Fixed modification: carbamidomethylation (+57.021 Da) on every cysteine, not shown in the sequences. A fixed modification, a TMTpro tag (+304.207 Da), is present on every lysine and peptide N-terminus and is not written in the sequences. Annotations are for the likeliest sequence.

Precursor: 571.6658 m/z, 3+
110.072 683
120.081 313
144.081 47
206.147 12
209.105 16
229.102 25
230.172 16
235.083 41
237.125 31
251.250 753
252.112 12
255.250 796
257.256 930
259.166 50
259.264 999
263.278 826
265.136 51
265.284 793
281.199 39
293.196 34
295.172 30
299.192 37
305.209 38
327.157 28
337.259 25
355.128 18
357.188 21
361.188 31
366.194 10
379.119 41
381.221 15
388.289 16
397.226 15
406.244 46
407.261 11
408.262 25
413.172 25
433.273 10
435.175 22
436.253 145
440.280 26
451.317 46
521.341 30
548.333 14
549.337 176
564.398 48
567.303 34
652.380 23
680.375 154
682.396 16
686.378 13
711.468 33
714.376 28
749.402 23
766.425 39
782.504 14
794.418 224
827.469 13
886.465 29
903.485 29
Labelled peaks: 451.317 is y1, 564.398 is y2, 711.468 is y3, 782.504 is y4, 436.253 is b1, 549.337 is b2, 680.375 is b3, 794.418 is b4, 408.262 is a1, 521.341 is a2, 652.380 is a3, 766.425 is a4, 110.072 is imm H, 120.081 is imm F
Likeliest peptide: MLMNHAFIK
ID confidence: almost certain, 99%
Competing matches: -
Monoisotopic mass: 1711.9763 Da
Matched intensity: 24%
Backbone bonds with an ion: 8 of 8
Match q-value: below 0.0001
Species: Cricetulus griseus
Residues the ladder does not order: none

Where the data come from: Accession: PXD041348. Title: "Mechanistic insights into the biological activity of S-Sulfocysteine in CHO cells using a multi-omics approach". Sample organism: Cricetulus griseus. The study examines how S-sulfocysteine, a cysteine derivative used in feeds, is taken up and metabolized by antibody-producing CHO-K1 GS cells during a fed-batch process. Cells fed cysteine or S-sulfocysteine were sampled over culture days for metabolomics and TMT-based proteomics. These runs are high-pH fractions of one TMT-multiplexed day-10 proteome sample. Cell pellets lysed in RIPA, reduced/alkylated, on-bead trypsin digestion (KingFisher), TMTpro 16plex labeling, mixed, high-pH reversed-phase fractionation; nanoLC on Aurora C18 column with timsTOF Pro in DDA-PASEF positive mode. Sample conditions: run type: fraction series; strain: CHO-K1 GS; material: cells; extract: tryptic peptides, high pH reversed-phase fraction; fraction: fraction 4. The protein sample was treated with trypsin for digestion. The measurements were made on timsTOF Pro.